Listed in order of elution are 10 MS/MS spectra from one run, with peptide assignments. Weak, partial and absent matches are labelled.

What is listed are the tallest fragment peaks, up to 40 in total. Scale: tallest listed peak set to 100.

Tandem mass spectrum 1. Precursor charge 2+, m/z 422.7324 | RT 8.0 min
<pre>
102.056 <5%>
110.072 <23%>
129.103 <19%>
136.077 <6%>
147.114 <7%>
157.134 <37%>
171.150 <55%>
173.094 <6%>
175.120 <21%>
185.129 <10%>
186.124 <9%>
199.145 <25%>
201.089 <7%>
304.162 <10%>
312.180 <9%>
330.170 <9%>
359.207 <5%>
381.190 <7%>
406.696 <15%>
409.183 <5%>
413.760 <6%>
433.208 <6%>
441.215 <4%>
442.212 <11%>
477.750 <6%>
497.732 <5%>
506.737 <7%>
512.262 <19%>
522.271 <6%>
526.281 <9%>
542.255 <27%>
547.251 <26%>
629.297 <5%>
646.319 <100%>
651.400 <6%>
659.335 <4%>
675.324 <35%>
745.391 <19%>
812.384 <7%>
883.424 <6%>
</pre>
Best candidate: VVVNEER
Reliability: 99%
Fragment ions: 175.12 (y1); 304.16 (y2); 433.21 (y3); 547.25 (y4); 646.32 (y5); 745.39 (y6); 199.15 (b2); 629.30 (y5-NH3); 171.15 (a2); 102.06 (Imm-E)

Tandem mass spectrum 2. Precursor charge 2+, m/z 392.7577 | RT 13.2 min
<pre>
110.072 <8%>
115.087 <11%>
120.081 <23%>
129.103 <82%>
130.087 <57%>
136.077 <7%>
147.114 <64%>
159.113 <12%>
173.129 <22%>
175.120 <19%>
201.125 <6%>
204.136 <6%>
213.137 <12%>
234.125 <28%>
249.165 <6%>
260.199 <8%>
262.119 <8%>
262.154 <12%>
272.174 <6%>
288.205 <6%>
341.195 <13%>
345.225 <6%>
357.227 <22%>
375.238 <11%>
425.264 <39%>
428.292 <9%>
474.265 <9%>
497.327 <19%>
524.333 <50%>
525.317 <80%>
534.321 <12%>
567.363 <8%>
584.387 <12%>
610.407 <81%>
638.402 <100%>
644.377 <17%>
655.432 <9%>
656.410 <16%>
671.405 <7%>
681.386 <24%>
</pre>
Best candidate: SLRPALK
Reliability: 90%
Fragment ions: 147.11 (y1); 260.20 (y2); 428.29 (y4); 584.39 (y5); 201.13 (b2); 357.23 (b3); 525.32 (b5); 638.40 (b6); 129.10 (y1-H2O); 130.09 (y1-NH3); 567.36 (y5-NH3); 173.13 (a2); 610.41 (a6)

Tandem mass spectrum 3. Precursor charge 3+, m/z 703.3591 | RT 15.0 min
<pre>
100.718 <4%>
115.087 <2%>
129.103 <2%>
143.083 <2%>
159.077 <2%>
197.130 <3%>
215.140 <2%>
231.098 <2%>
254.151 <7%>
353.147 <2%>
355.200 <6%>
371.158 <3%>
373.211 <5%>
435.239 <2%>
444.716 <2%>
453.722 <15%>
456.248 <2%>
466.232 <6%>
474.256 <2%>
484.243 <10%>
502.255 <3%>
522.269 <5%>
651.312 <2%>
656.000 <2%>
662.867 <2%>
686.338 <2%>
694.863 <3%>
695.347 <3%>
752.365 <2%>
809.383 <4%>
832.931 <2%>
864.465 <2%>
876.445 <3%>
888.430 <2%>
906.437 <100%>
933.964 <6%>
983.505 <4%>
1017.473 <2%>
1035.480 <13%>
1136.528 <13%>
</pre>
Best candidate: AAVDSGW[Oxidation]REQKFQVGQTGK
Reliability: 35%
Other contenders: something unlisted 65%
Fragment ions: 864.47 (y8); 832.93 (y14²⁺); 876.45 (y15²⁺); 933.96 (y16²⁺); 983.51 (y17²⁺); 656.00 (y17³⁺); 143.08 (b2); 129.10 (y1-H2O); 694.86 (y12-NH3²⁺); 115.09 (a2)

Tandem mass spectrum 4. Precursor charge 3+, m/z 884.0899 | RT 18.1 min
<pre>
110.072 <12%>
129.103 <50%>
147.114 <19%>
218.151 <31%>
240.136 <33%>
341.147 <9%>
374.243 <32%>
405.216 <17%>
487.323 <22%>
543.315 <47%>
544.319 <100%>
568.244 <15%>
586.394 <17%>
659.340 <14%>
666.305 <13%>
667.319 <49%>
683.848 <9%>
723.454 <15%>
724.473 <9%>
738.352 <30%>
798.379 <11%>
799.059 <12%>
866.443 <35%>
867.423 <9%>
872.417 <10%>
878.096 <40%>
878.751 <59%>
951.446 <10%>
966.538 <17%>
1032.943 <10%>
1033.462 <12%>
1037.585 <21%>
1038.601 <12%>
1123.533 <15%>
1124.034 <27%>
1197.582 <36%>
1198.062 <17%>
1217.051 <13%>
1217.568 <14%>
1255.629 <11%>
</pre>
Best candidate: EKFSEKNESGMQW[Dioxidation]ADQHVIGVAK
Reliability: 80%
Other contenders: EKFSEKNESGM[Dioxidation]QWADQHVIGVAK 5%; something unlisted 15%
The site of the modification is ambiguous.
Fragment ions (first sequence): 147.11 (y1); 218.15 (y2); 374.24 (y4); 487.32 (y5); 586.39 (y6); 723.45 (y7); 966.54 (y9); 1037.59 (y10); 1255.63 (y11); 951.45 (y17²⁺); 1123.53 (y20²⁺); 798.38 (y21³⁺); 405.22 (b3); 1032.94 (b17²⁺); 1217.05 (b21²⁺); 129.10 (y1-H2O); 683.85 (y12-NH3²⁺); 240.14 (b2-H2O); 878.10 (precursor-H2O³⁺); 110.07 (Imm-H); 1124.03 (y20²⁺ iso1)

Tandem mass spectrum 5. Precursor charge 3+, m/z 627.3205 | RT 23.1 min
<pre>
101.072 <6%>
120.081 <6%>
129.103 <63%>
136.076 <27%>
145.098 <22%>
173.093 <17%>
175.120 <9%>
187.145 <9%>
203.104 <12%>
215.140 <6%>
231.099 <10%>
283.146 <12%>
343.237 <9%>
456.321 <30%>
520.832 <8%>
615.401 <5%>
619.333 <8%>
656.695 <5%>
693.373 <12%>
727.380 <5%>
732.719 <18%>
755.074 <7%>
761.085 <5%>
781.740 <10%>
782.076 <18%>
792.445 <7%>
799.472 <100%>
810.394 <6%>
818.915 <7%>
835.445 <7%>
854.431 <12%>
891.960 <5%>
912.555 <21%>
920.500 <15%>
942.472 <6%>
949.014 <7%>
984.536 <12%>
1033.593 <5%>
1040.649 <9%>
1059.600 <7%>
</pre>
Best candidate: TAAT[Dehydrated]DGYNAIQVGFGEKR
Reliability: 20%
Other contenders: TAATD[Dehydrated]GYNAIQVGFGEKR 15%; something unlisted 65%
The site of the modification is ambiguous.
Fragment ions (first sequence): 175.12 (y1); 693.37 (y6); 792.45 (y7); 920.50 (y8); 1033.59 (y9); 818.92 (y15²⁺); 854.43 (y16²⁺); 173.09 (b2); 810.39 (y15-NH3²⁺); 145.10 (a2); 101.07 (Imm-Q); 120.08 (Imm-F); 136.08 (Imm-Y)

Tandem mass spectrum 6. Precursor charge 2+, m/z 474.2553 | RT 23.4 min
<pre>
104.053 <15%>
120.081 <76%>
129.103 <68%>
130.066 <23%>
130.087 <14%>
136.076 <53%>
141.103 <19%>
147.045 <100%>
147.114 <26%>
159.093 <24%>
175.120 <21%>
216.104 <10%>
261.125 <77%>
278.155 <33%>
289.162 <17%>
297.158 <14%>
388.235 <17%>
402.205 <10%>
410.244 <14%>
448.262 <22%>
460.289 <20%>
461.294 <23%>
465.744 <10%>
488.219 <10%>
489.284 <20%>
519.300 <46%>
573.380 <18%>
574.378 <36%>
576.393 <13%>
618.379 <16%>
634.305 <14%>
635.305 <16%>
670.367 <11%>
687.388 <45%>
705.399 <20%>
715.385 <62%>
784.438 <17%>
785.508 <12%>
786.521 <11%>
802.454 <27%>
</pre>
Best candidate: none found

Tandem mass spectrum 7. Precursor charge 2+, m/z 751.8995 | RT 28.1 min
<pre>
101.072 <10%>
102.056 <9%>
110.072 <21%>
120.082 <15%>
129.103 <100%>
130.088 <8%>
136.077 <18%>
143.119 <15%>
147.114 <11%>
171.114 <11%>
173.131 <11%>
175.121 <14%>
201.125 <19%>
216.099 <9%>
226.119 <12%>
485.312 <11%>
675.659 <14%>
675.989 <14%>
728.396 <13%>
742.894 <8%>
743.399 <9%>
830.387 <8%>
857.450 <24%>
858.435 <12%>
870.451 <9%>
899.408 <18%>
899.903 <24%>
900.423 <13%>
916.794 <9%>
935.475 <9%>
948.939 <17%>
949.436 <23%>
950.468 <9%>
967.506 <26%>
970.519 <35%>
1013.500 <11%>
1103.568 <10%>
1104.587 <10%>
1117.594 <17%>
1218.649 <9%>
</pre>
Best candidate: GLNTFLEENPAVAK
Reliability: 99%
Fragment ions: 147.11 (y1); 485.31 (y5); 728.40 (y7); 857.45 (y8); 970.52 (y9); 1117.59 (y10); 1218.65 (y11); 171.11 (b2); 129.10 (y1-H2O); 130.09 (y1-NH3); 201.13 (y2-NH3); 143.12 (a2); 742.89 (precursor-H2O²⁺); 743.40 (precursor-NH3²⁺); 102.06 (Imm-E); 120.08 (Imm-F)

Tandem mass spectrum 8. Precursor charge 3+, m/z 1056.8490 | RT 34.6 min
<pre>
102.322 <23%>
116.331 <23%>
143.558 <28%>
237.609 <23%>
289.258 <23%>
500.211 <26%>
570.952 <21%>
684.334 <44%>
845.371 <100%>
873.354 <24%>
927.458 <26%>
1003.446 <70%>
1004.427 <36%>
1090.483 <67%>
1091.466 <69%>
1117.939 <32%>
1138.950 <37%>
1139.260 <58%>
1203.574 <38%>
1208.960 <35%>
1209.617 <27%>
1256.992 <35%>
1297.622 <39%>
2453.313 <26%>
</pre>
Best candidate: NNAEALAAQEDVAPVTIGEALSGTPAEERED picked at isotope +1
Reliability: 60%
Other contenders: something unlisted 40%
Fragment ions: 845.37 (y7); 1003.45 (y9); 1090.48 (y10); 1203.57 (y11); 500.21 (b5); 684.33 (b7); 1297.62 (b13); 927.46 (y18-NH3²⁺)

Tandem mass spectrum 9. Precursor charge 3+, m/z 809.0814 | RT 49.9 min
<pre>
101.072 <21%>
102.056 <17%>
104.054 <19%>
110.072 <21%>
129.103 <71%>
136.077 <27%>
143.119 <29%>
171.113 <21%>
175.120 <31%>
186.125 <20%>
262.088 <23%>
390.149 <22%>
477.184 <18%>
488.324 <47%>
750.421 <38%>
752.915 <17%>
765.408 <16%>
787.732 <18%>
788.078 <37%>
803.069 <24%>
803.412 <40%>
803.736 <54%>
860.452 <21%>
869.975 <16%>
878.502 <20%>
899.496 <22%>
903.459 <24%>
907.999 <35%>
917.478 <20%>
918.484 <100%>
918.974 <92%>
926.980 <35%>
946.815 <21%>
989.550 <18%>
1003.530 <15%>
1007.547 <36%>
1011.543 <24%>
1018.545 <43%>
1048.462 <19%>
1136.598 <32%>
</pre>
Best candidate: M[Oxidation]NQSLPPLEQLEEKFDSLLR and a sodium ion in place of a proton (+21.982 Da), position not fixed by the fragments
Reliability: 90%
Fragment ions: 175.12 (y1); 488.32 (y4); 750.42 (y6); 878.50 (y7); 1007.55 (y8); 1136.60 (y9); 869.98 (y14²⁺); 918.48 (y15²⁺); 1018.55 (y17²⁺); 262.09 (b2); 390.15 (b3); 477.18 (b4); 1048.46 (b9); 989.55 (y8-H2O); 803.07 (precursor-H2O³⁺); 803.41 (precursor-NH3³⁺); 101.07 (Imm-Q); 102.06 (Imm-E); 104.05 (Imm-M)

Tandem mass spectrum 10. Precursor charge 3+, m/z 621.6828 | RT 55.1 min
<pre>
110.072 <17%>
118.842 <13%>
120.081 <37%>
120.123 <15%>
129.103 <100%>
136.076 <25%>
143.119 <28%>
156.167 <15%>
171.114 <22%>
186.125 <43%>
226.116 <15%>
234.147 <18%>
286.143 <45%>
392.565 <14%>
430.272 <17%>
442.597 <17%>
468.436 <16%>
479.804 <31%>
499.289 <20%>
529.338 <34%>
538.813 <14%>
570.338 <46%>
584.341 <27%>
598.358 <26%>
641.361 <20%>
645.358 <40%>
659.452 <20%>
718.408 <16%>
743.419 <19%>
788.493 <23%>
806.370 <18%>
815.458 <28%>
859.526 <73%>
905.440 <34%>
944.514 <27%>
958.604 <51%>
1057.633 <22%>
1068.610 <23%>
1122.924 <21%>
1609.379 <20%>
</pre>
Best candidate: GIEQAVDAVVAELKAISK with a sodium ion in place of a proton (+21.982 Da) (unlocalised)
Reliability: 40%
Other contenders: something unlisted 60%
Fragment ions: 234.15 (y2); 659.45 (y6); 788.49 (y7); 859.53 (y8); 430.27 (y8²⁺); 958.60 (y9); 479.80 (y9²⁺); 529.34 (y10²⁺); 718.41 (y14²⁺); 171.11 (b2); 806.37 (b8); 905.44 (b9); 815.46 (b16²⁺); 129.10 (y1-H2O); 143.12 (a2)

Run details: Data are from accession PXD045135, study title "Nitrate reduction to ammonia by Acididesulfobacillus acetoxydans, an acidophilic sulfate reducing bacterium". Species: Acididesulfobacillus acetoxydans. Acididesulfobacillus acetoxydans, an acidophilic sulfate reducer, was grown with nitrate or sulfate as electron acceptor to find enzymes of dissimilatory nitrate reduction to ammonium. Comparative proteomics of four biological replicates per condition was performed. Conditions of this sample: strain: DSM 29876; material: cells; medium: anoxic basal medium with glycerol and yeast extract; time: mid-exponential phase; treatment: sulfate as electron acceptor (20 mM sulfate). Enzymatic digestion was performed using trypsin. For these measurements the instrument was Orbitrap Exploris 480 and fragmentation was done by HCD.